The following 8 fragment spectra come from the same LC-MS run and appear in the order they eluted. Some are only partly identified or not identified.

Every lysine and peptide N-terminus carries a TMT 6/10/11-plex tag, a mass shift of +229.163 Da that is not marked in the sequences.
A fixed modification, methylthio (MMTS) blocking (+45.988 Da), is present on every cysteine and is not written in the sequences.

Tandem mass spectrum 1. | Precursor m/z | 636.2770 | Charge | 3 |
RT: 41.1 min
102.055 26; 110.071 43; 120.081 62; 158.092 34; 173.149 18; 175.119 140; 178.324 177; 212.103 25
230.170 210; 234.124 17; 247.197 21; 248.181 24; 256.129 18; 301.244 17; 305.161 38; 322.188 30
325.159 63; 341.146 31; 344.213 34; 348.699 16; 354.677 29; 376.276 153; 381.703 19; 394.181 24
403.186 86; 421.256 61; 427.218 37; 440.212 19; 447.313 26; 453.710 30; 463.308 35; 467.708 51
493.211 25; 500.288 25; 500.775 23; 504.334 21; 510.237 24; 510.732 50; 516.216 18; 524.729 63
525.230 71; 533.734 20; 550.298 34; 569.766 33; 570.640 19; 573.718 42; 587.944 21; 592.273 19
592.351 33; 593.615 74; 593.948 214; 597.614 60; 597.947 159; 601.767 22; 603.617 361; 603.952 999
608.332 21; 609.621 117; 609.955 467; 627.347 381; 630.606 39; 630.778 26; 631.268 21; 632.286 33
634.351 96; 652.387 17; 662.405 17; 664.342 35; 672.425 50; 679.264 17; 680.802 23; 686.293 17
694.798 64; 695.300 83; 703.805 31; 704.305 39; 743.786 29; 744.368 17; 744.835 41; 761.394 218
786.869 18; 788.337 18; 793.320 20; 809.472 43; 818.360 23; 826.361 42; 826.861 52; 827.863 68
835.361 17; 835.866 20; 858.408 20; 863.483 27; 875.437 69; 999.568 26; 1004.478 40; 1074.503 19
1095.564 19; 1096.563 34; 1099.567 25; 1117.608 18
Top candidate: NCRSS[Phospho]ENPNEVFR (confidence 60%) / NCRS[Phospho]SENPNEVFR (confidence 40%)
The peaks do not settle the modification site.
Matched peaks under the best match: 175.119: y1; 322.188: y2; 421.256: y3; 550.298: y4; 664.342: y5; 761.394: y6; 875.437: y7; 1004.478: y8; 344.213: b1; 493.211: b2; 325.159: b3++; 573.718: b7++; 679.264: b9++; 743.786: b10++; 793.320: b11++; 158.092: y1-NH3; 305.161: y2-NH3; 744.368: y6-NH3; 858.408: y7-NH3; 632.286: b3-NH3; 403.186: b5-H3PO4++; 467.708: b6-H3PO4++; 524.729: b7-H3PO4++; 694.798: b10-H3PO4++; 603.617: parent-H3PO4+++; 630.606: parent-NH3+++; 341.146: internal ENP; 440.212: internal PNEV; 102.055: immonium E; 120.081: immonium F; 230.170: cleaved tag; 525.230: b7-H3PO4++ 13C; 695.300: b10-H3PO4++ 13C

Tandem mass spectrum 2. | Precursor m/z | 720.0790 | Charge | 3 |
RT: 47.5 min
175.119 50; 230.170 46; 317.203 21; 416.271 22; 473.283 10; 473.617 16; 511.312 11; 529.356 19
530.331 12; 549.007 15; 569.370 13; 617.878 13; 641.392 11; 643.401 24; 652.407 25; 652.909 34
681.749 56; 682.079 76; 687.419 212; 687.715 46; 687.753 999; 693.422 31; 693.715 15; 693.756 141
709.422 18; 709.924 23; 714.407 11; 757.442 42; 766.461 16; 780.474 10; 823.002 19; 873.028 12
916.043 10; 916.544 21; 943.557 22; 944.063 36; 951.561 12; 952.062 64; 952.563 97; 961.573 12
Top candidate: SVLNNPS[Phospho]KHIIIER (confidence 99%)
Matched peaks: 175.119: y1; 530.331: y4; 780.474: y6; 569.370: y7++; 317.203: b1; 416.271: b2; 529.356: b3; 643.401: b4; 757.442: b5; 652.407: y9-H3PO4++; 709.422: b9-H3PO4++; 687.419: parent-H3PO4+++; 714.407: parent-NH3+++; 230.170: cleaved tag; 652.909: y9-H3PO4++ 13C; 709.924: b9-H3PO4++ 13C

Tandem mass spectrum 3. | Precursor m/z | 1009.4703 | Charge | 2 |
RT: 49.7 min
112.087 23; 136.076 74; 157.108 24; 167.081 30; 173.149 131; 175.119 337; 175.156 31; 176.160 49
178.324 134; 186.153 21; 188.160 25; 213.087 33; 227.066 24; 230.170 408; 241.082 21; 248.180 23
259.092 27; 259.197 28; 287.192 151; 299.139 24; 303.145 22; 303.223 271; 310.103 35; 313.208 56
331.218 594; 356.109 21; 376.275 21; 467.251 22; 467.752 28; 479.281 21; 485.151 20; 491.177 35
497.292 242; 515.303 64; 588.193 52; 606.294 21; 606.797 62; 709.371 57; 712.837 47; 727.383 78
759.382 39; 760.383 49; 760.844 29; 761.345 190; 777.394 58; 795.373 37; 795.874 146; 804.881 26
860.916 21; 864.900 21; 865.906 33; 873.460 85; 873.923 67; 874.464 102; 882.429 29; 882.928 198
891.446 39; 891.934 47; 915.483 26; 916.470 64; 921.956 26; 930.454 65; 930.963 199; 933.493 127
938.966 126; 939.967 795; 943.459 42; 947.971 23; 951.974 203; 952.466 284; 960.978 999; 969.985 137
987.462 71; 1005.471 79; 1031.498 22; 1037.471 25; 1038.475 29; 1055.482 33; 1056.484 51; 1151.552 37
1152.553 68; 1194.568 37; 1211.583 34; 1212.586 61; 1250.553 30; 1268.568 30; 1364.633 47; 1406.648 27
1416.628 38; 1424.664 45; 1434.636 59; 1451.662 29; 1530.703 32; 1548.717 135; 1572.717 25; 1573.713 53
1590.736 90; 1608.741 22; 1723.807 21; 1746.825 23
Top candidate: T[Phospho]PSPDYDLYYYRR (confidence 50%) / TPS[Phospho]PDYDLYYYRR (confidence 35%)
The peaks do not settle the modification site.
Matched peaks under the best match: 175.119: y1; 331.218: y2; 933.493: y6; 467.251: y6++; 1211.583: y8; 606.294: y8++; 157.108: y1-H2O; 313.208: y2-H2O; 916.470: y6-NH3; 1031.498: y7-NH3; 1406.648: y10-NH3; 795.373: y12-H2O++; 497.292: b3-H3PO4; 709.371: b5-H3PO4; 987.462: b7-H3PO4; 491.177: internal PDYD; 112.087: immonium R-NH3; 136.076: immonium Y; 230.170: cleaved tag

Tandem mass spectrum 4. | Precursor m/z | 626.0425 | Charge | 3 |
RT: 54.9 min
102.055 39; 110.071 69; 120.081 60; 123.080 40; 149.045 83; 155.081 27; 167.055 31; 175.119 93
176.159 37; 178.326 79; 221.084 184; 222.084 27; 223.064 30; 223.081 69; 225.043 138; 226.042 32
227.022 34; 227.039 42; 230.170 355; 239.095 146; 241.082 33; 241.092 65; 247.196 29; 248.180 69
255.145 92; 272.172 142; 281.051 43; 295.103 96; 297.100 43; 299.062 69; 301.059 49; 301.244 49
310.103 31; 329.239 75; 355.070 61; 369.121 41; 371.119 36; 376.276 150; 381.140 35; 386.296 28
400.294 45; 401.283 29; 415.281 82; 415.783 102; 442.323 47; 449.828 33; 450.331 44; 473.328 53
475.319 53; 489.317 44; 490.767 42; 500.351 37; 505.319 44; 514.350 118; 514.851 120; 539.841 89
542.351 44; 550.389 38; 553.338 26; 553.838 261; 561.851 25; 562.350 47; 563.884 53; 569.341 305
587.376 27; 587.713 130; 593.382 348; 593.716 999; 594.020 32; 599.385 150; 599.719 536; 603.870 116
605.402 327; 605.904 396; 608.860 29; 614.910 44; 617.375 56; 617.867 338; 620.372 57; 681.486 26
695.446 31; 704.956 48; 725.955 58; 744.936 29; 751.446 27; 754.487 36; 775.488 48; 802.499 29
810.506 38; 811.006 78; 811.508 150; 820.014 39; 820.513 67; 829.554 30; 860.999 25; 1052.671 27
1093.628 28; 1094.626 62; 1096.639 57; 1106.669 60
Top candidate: VLKVEVT[Phospho]PTVPR (confidence 99%)
Matched peaks: 175.119: y1; 272.172: y2; 569.341: y5; 329.239: b1; 442.323: b2; 400.294: b3++; 449.828: b4++; 514.350: b5++; 563.884: b6++; 255.145: y2-NH3; 751.446: y7-H3PO4; 605.402: b7-H3PO4++; 301.244: a1; 593.382: parent-H3PO4+++; 102.055: immonium E; 230.170: cleaved tag; 514.851: b5++ 13C; 605.904: b7-H3PO4++ 13C

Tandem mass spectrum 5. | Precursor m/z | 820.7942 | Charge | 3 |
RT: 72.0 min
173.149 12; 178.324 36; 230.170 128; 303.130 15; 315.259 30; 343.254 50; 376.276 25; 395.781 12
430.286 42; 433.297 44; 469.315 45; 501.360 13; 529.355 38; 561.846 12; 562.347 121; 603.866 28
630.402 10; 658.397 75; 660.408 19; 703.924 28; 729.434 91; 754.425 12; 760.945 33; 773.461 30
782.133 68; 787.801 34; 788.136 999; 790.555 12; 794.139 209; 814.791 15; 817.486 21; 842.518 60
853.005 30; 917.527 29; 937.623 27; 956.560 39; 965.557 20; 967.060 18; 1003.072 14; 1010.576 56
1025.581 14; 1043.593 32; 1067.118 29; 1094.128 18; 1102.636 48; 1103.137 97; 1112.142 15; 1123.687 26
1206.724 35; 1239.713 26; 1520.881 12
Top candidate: LSVEALNSLT[Phospho]GEFKGK (confidence 99%)
Matched peaks: 376.276: y1; 433.297: y2; 790.555: y3; 395.781: y3++; 937.623: y4; 469.315: y4++; 1123.687: y6; 562.347: y6++; 343.254: b1; 430.286: b2; 529.355: b3; 658.397: b4; 729.434: b5; 842.518: b6; 956.560: b7; 1043.593: b8; 1206.724: y7-H3PO4; 603.866: y7-H3PO4++; 660.408: y8-H3PO4++; 703.924: y9-H3PO4++; 1520.881: y10-H3PO4; 760.945: y10-H3PO4++; 817.486: y11-H3PO4++; 853.005: y12-H3PO4++; 917.527: y13-H3PO4++; 967.060: y14-H3PO4++; 1010.576: y15-H3PO4++; 1025.581: b8-H2O; 1239.713: b10-H3PO4; 965.557: b14-H3PO4++; 315.259: a1; 501.360: a3; 630.402: a4; 788.136: parent-H3PO4+++; 814.791: parent-H2O+++; 230.170: cleaved tag

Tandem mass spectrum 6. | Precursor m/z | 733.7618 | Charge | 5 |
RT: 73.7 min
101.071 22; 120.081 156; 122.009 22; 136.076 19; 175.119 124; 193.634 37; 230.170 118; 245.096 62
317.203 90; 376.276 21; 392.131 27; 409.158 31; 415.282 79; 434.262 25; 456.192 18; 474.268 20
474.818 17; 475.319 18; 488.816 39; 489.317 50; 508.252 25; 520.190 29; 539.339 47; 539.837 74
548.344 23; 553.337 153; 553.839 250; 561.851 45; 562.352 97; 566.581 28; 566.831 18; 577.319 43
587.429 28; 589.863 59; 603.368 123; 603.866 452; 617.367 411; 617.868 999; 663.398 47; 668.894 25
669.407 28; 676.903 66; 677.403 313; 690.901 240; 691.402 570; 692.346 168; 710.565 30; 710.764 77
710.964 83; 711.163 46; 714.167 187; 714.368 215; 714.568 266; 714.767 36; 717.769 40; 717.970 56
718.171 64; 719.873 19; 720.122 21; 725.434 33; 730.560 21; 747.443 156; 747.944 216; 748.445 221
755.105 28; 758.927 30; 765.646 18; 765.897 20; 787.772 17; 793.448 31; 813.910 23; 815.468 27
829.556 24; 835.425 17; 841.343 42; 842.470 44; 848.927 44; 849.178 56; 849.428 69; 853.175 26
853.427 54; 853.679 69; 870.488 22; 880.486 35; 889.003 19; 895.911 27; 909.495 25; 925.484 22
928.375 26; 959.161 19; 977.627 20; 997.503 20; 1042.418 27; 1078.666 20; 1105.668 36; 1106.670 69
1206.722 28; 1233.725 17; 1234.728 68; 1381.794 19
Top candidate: SPYDCSNFDKEFLS[Phospho]EKPRLSFADR (confidence 45%) / SPYDCSNFDKEFLSEKPRLS[Phospho]FADR (confidence 45%)
The peaks do not settle the modification site.
Matched peaks under the best match: 175.119: y1; 508.252: y4; 317.203: b1; 577.319: b3; 692.346: b4; 841.343: b5; 928.375: b6; 1042.418: b7; 895.911: b11++; 758.927: y11-H3PO4++; 815.468: y12-H3PO4++; 889.003: y13-H3PO4++; 714.167: parent-H3PO4^5; 120.081: immonium F; 136.076: immonium Y; 230.170: cleaved tag; 714.368: parent-H3PO4^5 13C; 714.568: parent-H3PO4^5 13C2; 714.767: parent-H3PO4^5 13C3

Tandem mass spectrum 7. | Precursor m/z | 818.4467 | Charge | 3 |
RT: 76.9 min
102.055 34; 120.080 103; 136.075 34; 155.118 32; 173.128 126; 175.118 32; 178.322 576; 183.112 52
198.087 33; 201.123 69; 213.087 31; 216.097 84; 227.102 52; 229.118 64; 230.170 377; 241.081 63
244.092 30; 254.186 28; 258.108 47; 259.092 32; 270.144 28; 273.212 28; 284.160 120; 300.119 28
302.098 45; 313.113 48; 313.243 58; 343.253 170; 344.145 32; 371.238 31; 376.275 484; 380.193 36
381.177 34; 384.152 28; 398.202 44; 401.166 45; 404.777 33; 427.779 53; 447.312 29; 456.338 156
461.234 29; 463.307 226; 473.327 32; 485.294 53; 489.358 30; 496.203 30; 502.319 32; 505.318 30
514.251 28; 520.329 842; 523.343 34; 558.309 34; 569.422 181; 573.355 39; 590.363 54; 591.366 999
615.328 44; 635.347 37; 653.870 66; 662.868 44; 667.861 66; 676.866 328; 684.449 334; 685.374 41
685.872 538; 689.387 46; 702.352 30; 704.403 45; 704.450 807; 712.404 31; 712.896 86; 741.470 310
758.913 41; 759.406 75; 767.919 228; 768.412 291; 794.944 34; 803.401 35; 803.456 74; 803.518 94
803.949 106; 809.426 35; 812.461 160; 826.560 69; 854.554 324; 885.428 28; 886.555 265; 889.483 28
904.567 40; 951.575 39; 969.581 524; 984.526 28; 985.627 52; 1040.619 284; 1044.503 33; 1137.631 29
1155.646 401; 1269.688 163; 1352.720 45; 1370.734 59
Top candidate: IILDGLDADNTVT[Phospho]VIAGSK (confidence 99%)
Matched peaks: 376.275: y1; 463.307: y2; 520.329: y3; 591.366: y4; 704.450: y5; 803.518: y6; 984.526: y7; 343.253: b1; 456.338: b2; 569.422: b3; 684.449: b4; 741.470: b5; 854.554: b6; 969.581: b7; 1040.619: b8; 1155.646: b9; 1269.688: b10; 1370.734: b11; 502.319: y3-H2O; 573.355: y4-H2O; 886.555: y7-H3PO4; 985.627: y8-H3PO4; 951.575: b7-H2O; 1137.631: b9-H2O; 1352.720: b11-H2O; 826.560: a6; 173.128: internal TV-CO; 183.112: internal TV-H2O; 198.087: internal NT-H2O; 201.123: internal TV; 216.097: internal NT; 229.118: internal LD; 302.098: internal DAD; 401.166: internal DGLD; 230.170: cleaved tag

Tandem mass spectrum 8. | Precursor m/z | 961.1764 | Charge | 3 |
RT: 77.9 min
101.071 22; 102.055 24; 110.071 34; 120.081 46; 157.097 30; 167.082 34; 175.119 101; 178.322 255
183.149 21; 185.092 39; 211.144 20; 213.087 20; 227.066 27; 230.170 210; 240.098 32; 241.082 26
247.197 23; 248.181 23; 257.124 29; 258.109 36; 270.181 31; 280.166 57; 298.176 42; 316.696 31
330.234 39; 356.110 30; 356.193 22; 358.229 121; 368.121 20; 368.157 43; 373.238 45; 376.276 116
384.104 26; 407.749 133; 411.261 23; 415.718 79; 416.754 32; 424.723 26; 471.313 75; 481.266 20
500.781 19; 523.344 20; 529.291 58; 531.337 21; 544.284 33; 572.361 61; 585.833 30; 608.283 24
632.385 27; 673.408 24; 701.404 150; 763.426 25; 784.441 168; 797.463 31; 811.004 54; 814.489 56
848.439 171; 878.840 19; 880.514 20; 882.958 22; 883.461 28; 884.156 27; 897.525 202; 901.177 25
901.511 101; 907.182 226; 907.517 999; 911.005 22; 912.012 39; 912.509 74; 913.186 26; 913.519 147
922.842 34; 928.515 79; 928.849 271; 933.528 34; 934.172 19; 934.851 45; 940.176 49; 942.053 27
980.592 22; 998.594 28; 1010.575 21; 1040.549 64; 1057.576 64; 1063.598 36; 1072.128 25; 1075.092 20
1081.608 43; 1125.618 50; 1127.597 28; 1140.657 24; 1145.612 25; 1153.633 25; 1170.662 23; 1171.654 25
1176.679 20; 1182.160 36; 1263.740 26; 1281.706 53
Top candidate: QLTEM[Oxidation]LPSILNQLGADS[Phospho]LTSLRR (confidence 98%)
Matched peaks: 175.119: y1; 531.337: y4; 632.385: y5; 316.696: y5++; 373.238: y6++; 358.229: b1; 471.313: b2; 572.361: b3; 701.404: b4; 848.439: b5; 1145.612: b8; 814.489: y7-H3PO4; 407.749: y7-H3PO4++; 500.781: y9-H3PO4++; 1057.576: y10-H3PO4; 529.291: y10-H3PO4++; 1170.662: y11-H3PO4; 585.833: y11-H3PO4++; 763.426: y14-H3PO4++; 912.012: y17-H3PO4++; 784.441: b5-CH4SO; 897.525: b6-CH4SO; 1081.608: b8-CH4SO; 1127.597: b8-H2O; 330.234: a1; 673.408: a4; 928.515: parent-H3PO4+++; 280.166: internal LPS-H2O; 298.176: internal LPS; 356.193: internal LNQ; 411.261: internal LPSI; 101.071: immonium Q; 102.055: immonium E; 230.170: cleaved tag; 912.509: y17-H3PO4++ 13C

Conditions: The biological material was derived from Mus musculus. Experimental condition: strain: C57BL/6J; material: quadriceps muscle; extract: TiO2 phosphopeptide enrichment (acetyl-lysine flow-through); sex: male; mixed groups: young, aged, aged + Corylin, pooled reference. Enzyme: trypsin. Which instrument? Orbitrap Fusion Lumos.